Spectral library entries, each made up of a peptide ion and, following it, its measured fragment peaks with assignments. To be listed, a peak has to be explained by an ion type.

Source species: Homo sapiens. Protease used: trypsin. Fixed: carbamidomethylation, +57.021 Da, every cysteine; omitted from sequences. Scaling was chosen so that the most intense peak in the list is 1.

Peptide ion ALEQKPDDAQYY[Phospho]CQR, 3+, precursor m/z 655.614
314.1677=0.24 "b(3)+"
435.1497=0.25 "y(5)++"
435.6523=0.27 "y(5)++ isotope"
463.2106=0.28 "y(3)+"
490.6698=0.45 "y(6)-NH3++"
548.7620=0.14 "b(10)++"
583.6959=0.23 "y(8)-NH3++"
706.2416=0.30 "y(4)+"
817.3303=0.16 "y(12)-H2O++"
817.8300=0.18 "y(12)-NH3++"
831.8291=0.21 "b(13)++"
869.3013=0.82 "y(5)+"
869.4341=0.16 "a(8)+"
881.8454=1.00 "y(13)-H2O++"
890.8536=0.76 "y(13)++"
897.4321=0.15 "b(8)+"
980.3298=0.26 "y(6)-NH3+"
1078.5334=0.16 "b(10)-H2O+"
Conf.: 95%

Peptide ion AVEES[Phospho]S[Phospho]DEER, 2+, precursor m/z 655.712
415.1976=0.17 "y(3)-H2O+"
429.1994=0.16 "b(4)+"
433.2003=0.37 "y(3)+"
561.6525=0.18 "y(8)-H2O++"
570.6596=1.00 "y(8)++"
606.7301=0.81 "precursor-H3PO4++"
620.1967=0.21 "y(9)++"
646.7015=0.36 "precursor-H2O++"
715.2255=0.16 "y(5)+"
780.2460=0.24 "b(7)-H3PO4+"
784.2406=0.15 "y(6)-H3PO4+"
993.2626=0.20 "y(7)-H2O+"
1011.2827=0.17 "y(7)+"
1122.3091=0.15 "y(8)-H2O+"
1123.2916=0.33 "y(8)-NH3+"
1140.3103=0.27 "y(8)+"
Conf.: 99%